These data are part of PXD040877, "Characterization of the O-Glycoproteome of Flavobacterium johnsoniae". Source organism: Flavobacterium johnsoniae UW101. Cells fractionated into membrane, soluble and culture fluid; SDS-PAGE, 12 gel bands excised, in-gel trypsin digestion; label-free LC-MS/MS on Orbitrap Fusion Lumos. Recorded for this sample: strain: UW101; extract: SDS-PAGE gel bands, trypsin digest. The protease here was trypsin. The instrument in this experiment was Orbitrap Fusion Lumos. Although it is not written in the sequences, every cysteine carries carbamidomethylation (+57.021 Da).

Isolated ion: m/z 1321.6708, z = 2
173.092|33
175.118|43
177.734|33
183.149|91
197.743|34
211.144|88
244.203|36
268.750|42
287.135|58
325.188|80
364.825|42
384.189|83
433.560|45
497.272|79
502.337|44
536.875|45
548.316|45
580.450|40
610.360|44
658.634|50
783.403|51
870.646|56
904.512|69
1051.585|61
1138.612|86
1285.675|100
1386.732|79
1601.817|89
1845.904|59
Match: TANPIISTNENTTFSFETTATILR (confidence 99%)
Modified residues: none
Explained intensity: 66%
Residues the ladder does not order: T1-A2, S7-E10, N11-T12, E17-A20, T21-L23
Ions assigned: 175.118 = y1 | 502.337 = y4 | 904.512 = y8 | 1051.585 = y9 | 1138.612 = y10 | 1285.675 = y11 | 1386.732 = y12 | 1601.817 = y14 | 173.092 = b2 | 287.135 = b3 | 384.189 = b4 | 497.272 = b5 | 610.360 = b6 | 183.149 = internal-PI-CO | 211.144 = internal-PI | 325.188 = internal-NPI